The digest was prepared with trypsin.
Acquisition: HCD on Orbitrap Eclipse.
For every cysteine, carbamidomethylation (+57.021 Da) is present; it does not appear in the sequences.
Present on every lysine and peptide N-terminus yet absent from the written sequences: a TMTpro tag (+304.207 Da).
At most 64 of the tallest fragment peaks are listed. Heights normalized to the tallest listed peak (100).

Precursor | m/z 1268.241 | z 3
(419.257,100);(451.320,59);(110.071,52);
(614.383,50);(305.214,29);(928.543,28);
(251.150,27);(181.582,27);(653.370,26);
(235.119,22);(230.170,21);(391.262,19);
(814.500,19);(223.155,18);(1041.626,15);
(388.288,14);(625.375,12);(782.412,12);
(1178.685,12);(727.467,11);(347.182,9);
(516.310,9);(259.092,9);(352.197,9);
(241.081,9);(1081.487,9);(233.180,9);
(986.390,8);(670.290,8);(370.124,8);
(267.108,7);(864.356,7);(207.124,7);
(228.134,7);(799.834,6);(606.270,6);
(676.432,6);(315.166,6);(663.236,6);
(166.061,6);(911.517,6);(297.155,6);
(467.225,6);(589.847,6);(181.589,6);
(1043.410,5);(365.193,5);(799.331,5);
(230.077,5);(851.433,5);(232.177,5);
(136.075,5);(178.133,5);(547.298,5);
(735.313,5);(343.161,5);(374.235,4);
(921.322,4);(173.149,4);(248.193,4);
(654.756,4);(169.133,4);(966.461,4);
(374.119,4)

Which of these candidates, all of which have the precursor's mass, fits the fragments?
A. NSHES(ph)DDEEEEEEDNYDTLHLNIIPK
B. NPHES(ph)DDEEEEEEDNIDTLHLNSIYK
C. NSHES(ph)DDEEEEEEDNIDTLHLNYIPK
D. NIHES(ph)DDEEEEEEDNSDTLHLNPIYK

Answer: B, NPHES(ph)DDEEEEEEDNIDTLHLNSIYK.

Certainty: 0.99
Interpreted peaks:
mz,ion
110.071,immonium H
136.075,immonium Y
207.124,int(PH-CO)
223.155,int(LH-CO)
228.134,int(NI)
230.077,int(DN)
235.119,int(PH)
241.081,int(EE-H2O)
251.150,int(LH)
259.092,int(EE)
267.108,int(HE)
297.155,int(LNS-H2O)
305.214,whole tag
315.166,int(LNS)
343.161,int(DNI)
352.197,int(TLH)
365.193,int(HLN)
374.119,int(DEE)
391.262,a1
419.257,b1
451.320,y1
467.225,int(DTLH)
516.310,b2
589.847,y7^2+
614.383,y2
625.375,a3
653.370,b3
654.756,b8^2+
670.290,b9-H3PO4^2+
727.467,y3
782.412,b4
799.331,b11-H3PO4^2+
799.834,b11-H3PO4^2+ iso1
814.500,y4
851.433,b5-H3PO4
911.517,y5-NH3
928.543,y5
966.461,b6-H3PO4
1041.626,y6
1081.487,b7-H3PO4
1178.685,y7